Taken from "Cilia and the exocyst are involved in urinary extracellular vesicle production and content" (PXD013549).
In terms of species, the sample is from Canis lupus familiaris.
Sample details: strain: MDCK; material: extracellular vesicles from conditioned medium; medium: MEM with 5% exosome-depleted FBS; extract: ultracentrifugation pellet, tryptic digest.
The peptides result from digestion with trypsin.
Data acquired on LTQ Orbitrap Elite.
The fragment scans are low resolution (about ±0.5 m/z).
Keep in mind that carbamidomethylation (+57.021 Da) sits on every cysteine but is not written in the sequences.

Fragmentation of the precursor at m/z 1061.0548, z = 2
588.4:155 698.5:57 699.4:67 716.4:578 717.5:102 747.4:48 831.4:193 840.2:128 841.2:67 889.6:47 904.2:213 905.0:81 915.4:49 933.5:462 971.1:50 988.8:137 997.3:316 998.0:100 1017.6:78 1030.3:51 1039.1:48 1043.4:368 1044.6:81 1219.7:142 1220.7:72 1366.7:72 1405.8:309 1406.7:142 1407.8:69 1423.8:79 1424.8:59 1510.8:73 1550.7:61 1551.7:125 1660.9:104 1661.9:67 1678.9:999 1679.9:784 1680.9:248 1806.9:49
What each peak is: 716.4 [y6]; 831.4 [y7 +D]; 1219.7 [y11]; 1366.7 [y12 +F]; 1423.8 [y13 +G]; 1510.8 [y14 +S]; 1678.9 [y16 +PA]; 840.2 [y16++]; 1806.9 [y17 +K]; 904.2 [y17++]; 1405.8 [b15]; 699.4 [y6-NH3]; 1660.9 [y16-H2O]; 717.5 [y6 isotope]; 1220.7 [y11 isotope]; 1406.7 [b15 isotope]; 1424.8 [y13 isotope]; 1679.9 [y16 isotope]
Proposed peptides:
1. GGTVKPASGFSATEDAQTLRK	0.90
Modified residues: none; Elemental formula: C90H149N27O32; Calculated mass: 2120.0862 Da; Explained intensity: 60%; Backbone bonds with an ion: 8 of 20; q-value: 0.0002; Protein match: Annexin A4 (ANXA4, P50994); Precursor neutral mass: 2120.095 Da; Order not shown by the fragments: G1-V4, P6-A7, S11-E14, A16-K21